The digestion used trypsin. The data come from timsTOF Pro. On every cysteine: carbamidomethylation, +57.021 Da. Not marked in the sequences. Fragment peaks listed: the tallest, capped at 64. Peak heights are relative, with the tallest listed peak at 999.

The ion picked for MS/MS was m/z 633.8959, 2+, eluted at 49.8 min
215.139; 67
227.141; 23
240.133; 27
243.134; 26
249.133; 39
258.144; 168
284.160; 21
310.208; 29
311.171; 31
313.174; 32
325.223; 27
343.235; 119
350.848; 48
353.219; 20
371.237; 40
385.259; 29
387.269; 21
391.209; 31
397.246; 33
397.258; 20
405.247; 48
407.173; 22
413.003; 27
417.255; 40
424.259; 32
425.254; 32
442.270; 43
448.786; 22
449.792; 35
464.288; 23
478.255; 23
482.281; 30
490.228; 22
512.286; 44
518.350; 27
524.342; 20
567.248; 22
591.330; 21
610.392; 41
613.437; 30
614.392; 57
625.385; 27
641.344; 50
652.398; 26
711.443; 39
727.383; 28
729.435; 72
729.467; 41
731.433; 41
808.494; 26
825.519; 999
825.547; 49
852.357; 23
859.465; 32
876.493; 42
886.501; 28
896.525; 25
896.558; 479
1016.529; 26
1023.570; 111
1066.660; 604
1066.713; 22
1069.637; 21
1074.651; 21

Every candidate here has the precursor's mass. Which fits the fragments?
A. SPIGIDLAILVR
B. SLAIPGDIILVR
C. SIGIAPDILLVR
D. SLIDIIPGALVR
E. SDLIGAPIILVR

(C)
The counts of b and y ions that match are 1 for A, 3 for B, 8 for C, 2 for D and 2 for E.

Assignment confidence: 99%
Peak annotations: 240.133 is b3-H2O; 258.144 is b3; 353.219 is b4-H2O; 387.269 is y3; 424.259 is b5-H2O; 442.270 is b5; 448.786 is y8^2+; 613.437 is y5; 625.385 is precursor-NH3^2+; 711.443 is y6-NH3; 808.494 is y7-NH3; 825.519 is y7; 896.558 is y8; 1066.660 is y10; 1074.651 is b11-H2O